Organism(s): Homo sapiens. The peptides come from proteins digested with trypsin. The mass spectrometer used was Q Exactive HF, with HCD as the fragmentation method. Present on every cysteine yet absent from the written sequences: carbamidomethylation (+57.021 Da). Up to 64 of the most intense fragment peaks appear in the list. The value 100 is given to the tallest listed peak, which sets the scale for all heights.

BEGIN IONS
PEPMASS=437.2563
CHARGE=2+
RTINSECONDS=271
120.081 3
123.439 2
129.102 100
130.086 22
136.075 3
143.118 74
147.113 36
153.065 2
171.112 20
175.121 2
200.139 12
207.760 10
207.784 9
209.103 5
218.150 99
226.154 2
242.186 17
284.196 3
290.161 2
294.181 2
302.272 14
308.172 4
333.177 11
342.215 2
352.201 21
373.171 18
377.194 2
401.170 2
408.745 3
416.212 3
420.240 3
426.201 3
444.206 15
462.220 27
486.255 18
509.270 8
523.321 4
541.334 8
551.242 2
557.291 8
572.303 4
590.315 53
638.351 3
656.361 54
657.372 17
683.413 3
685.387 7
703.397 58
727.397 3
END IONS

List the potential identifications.
GLLKEDAK
Chance of being right: 99%

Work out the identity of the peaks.
129.10 y1-H2O, 130.09 y1-NH3, 143.12 a2, 147.11 y1, 171.11 b2, 200.14 y2-H2O, 218.15 y2, 242.19 internal LK, 284.20 b3, 333.18 y3, 352.20 y6²⁺, 373.17 internal KED, 408.75 y7²⁺, 444.21 y4-H2O, 462.22 y4, 486.26 internal LKED, 523.32 b5-H2O, 541.33 b5, 572.30 y5-H2O, 590.32 y5, 638.35 b6-H2O, 656.36 b6, 685.39 y6-H2O, 703.40 y6, 727.40 b7

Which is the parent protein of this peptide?
Laminin subunit alpha-2 (LAMA2, P24043), residues 1961 to 1968.

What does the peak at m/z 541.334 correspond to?
The peak at m/z 541.334 belongs to b5, i.e. the first 5 residues (GLLKE), charge 1+.

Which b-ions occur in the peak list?
b2, b3, b5, b6 and b7.

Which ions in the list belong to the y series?
y1, y2, y3, y4, y5, y6 and y7.